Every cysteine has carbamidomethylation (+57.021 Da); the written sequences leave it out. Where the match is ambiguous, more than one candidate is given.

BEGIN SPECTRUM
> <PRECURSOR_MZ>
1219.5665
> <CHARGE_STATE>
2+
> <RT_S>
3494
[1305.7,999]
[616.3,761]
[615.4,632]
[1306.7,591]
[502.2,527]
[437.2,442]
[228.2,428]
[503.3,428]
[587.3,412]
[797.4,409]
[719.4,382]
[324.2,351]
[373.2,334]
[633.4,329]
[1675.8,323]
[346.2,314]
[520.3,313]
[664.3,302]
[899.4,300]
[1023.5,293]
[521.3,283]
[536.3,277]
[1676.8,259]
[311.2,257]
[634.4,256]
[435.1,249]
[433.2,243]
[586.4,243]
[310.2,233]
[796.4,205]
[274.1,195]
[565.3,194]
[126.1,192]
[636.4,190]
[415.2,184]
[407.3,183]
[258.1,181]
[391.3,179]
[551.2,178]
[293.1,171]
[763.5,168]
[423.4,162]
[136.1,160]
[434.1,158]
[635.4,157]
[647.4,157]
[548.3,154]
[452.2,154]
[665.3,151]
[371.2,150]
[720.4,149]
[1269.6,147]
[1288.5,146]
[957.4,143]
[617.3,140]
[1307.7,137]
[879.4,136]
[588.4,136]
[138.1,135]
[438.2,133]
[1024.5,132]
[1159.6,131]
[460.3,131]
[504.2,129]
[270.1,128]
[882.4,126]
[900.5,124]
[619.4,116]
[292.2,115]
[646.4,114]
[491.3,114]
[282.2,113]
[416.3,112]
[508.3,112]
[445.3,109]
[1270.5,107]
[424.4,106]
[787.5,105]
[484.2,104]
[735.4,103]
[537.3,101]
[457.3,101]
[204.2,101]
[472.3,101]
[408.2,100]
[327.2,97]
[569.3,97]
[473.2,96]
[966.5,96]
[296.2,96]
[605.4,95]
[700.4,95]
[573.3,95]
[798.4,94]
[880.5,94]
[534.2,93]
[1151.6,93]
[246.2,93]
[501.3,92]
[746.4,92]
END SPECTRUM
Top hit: VQYCLVPCIPGQGSCPTNPYK (0.99)
PTMs: only the fixed ones; Chemical formula: C106H164N28O32S3; Backbone bonds with an ion: 14 of 20; Organism: Exaiptasia diaphana; Stretches of unproven order: V1-Q2, P7-I9, P10-G11, P16-T17, Y20-K21
Marked peaks: y2 at 310.2; y3 at 407.3; y4 at 521.3; y6 at 719.4; y7 at 879.4; y8 at 966.5; y9 at 1023.5; y10 at 1151.6; y12 at 1305.7; y15 at 1675.8; b2 at 228.2; b3 at 391.3; b4 at 551.2; b5 at 664.3; b6 at 763.5; y2-H2O at 292.2; b3-H2O at 373.2; b4-NH3 at 534.2; b5-H2O at 646.4; b5-NH3 at 647.4; b6-NH3 at 746.4; b11-H2O at 1269.6; a5 at 636.4; a6 at 735.4; immonium Y at 136.1; b5 isotope at 665.3; y6 isotope at 720.4; y7 isotope at 880.5; b11-H2O isotope at 1270.5; y12 isotope at 1306.7; y15 isotope at 1676.8

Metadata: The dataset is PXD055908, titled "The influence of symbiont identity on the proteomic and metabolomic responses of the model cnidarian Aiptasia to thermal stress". Sample: Exaiptasia diaphana. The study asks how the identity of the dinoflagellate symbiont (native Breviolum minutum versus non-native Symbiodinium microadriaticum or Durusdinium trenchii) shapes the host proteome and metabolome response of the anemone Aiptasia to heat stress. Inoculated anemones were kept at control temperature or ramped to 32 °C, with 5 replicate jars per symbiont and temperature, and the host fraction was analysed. Sample details: material: host tissue fraction (symbionts removed). Digested with trypsin. How were the spectra acquired? On Orbitrap Fusion Lumos, using HCD. MS2 resolution: low (0.5 m/z tolerance).